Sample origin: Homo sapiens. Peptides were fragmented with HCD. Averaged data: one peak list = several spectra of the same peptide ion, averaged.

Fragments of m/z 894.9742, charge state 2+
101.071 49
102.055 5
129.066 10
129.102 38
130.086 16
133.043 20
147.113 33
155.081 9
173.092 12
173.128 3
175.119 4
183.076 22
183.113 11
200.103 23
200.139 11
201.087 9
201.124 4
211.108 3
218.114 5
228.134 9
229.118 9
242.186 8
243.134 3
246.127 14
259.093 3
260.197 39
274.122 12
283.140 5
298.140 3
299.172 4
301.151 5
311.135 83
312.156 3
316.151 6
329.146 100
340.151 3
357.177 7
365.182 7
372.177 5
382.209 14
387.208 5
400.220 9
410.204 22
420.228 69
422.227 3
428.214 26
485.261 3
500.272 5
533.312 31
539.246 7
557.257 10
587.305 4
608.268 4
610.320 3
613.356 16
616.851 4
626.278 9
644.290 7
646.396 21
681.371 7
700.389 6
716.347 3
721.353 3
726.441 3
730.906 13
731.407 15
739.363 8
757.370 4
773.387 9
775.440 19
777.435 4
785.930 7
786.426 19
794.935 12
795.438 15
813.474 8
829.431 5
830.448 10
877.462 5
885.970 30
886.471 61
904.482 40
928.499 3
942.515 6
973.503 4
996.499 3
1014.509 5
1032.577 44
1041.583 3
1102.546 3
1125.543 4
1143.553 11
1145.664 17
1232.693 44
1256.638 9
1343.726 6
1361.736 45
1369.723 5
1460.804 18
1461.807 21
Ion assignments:
147.113	y1 +K
260.197	y2 +L
420.228	y3 +C[Carbamidomethyl]
533.312	y4 +L
646.396	y5 +L
775.440	y6 +E
904.482	y7 +E
1032.577	y8 +K
1145.664	y9 +L
1232.693	y10 +S
616.851	y10^2+
1361.736	y11 +E
681.371	y11^2+
1460.804	y12 +V
730.906	y12^2+
794.935	y13^2+ +Q
830.448	y14^2+ +A
201.087	b2 +EA
329.146	b3 +Q
428.214	b4 +V
557.257	b5 +E
644.290	b6 +S
757.370	b7 +L
1014.509	b9 +KE
1143.553	b10 +E
1256.638	b11 +L
1369.723	b12 +L
129.102	y1-H2O
130.086	y1-NH3
242.186	y2-H2O
1343.726	y11-H2O
785.930	y13-H2O^2+
786.426	y13-NH3^2+
183.076	b2-H2O
311.135	b3-H2O
410.204	b4-H2O
539.246	b5-H2O
626.278	b6-H2O
739.363	b7-H2O
996.499	b9-H2O
1125.543	b10-H2O
102.055	a1
173.092	a2
301.151	a3
400.220	a4
885.970	precursor-H2O^2+
173.128	internal SL-CO
183.113	internal SL-H2O
200.103	internal AQ
200.139	internal QV-CO
201.124	internal SL
211.108	internal VE-H2O
228.134	internal QV
229.118	internal VE
243.134	internal EL
246.127	internal LC[Carbamidomethyl]-CO
259.093	internal EE
274.122	internal LC[Carbamidomethyl]
298.140	internal VES-H2O
299.172	internal AQV
316.151	internal VES
357.177	internal QVE
372.177	internal EEL
387.208	internal LLC[Carbamidomethyl]
485.261	internal EELL
500.272	internal LKEE
101.071	imm Q
133.043	imm C(cam)
731.407	y12^2+ isotope
795.438	y13^2+ isotope
886.471	precursor-H2O^2+ isotope
1461.807	y12 isotope
Peptide: EAQVESLKEELLC[Carbamidomethyl]LK - 99%
Elemental formula: C77H133N19O27S
Matched intensity: 89%
Cleavages seen: 14 of 14